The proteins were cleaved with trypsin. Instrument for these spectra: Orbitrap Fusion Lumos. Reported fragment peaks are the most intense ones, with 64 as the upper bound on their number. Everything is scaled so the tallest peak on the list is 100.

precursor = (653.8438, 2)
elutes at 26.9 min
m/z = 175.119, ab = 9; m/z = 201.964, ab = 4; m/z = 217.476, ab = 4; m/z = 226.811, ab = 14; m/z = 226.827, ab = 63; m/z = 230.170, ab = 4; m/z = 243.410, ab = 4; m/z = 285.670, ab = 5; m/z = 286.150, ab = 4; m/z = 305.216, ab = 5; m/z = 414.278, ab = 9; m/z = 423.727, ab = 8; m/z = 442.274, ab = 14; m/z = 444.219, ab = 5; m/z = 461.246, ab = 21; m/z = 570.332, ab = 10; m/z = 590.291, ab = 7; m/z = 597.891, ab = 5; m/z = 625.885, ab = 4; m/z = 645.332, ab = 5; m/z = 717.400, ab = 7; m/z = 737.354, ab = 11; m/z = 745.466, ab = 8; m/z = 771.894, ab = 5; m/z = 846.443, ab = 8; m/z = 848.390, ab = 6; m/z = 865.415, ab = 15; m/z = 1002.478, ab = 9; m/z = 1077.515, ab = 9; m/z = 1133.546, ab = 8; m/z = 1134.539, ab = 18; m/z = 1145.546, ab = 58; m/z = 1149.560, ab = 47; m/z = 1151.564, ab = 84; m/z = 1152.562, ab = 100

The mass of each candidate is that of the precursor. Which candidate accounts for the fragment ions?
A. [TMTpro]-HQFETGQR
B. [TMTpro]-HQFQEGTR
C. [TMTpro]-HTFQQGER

A.

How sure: 99%
Peak assignments: y1+ (175.119), y2-NH3+ (286.150), tag ion (305.216), a1+ (414.278), b4++ (423.727), b1+ (442.274), y4-NH3+ (444.219), y4+ (461.246), b2+ (570.332), y5+ (590.291), prec-NH3++ (645.332), b3+ (717.400), y6+ (737.354), b4+ (846.443), y7-NH3+ (848.390), y7+ (865.415)